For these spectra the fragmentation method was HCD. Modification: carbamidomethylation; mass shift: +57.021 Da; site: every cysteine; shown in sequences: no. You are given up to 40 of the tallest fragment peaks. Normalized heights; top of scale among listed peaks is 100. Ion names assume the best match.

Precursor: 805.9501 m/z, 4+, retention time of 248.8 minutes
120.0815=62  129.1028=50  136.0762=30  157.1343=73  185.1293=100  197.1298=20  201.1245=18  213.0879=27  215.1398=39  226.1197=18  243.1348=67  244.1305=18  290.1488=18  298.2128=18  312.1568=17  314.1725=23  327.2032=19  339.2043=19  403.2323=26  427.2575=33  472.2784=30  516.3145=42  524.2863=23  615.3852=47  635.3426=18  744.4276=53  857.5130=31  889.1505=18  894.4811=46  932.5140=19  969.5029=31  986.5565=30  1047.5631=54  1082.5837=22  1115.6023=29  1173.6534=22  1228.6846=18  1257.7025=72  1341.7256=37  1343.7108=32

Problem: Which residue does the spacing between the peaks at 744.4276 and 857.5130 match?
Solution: The spacing of 113.0854 matches leucine or isoleucine (L/I), whose residue mass is 113.0841.

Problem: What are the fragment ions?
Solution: 290.1488: y2 | 403.2323: y3 | 516.3145: y4 | 615.3852: y5 | 744.4276: y6 | 857.5130: y7 | 986.5565: y8 | 1115.6023: y9 | 1228.6846: y10 | 1343.7108: y11 | 894.4811: y23^3+ | 185.1293: b2 | 298.2128: b3 | 427.2575: b4 | 157.1343: a2 | 201.1245: VT internal | 213.0879: PD internal | 215.1398: LE-CO internal | 243.1348: LE internal | 244.1305: KD internal | 312.1568: PDV internal | 314.1725: ALE internal

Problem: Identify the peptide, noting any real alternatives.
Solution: LALELPDVTKEDLAIQKDLEELEVILRD - firm